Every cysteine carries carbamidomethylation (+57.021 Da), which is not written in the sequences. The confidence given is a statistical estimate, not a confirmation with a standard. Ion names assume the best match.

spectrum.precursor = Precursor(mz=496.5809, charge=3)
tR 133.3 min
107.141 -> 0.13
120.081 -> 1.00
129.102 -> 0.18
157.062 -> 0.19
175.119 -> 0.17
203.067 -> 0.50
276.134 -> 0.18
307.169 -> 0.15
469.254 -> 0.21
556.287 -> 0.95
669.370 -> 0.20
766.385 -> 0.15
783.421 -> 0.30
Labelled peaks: {"immonium F": 120.08, "y1": 175.12, "b2": 203.07, "internal FQ": 276.13, "y3": 469.25, "y4": 556.29, "y5": 669.37, "y6-NH3": 766.39, "y6": 783.42}
Sequences that fit: {"SDAGVFQNLSFFR": "99%"}
Formula: C68H98N18O20 | Mass error: +0.3 ppm | Bond coverage: 6 of 12 | From protein: Methylcrotonoyl-CoA carboxylase subunit alpha, mitochondrial (mccc-1, O45430) | Protein positions: 490-502 | Organism: Caenorhabditis elegans | Observed mass: 1486.721 Da | Order taken from the database: S1-D2, A3-Q7

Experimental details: Source species: Caenorhabditis elegans. Experimental condition: material: whole animals, neuronal proteins labelled by TurboID; genotype: pkc-1(nj3) loss of function; pan-neuronal TurboID; time: young adult; extract: streptavidin-enriched proteins, total peptides. Protease: trypsin. Acquisition: HCD on Q Exactive HF.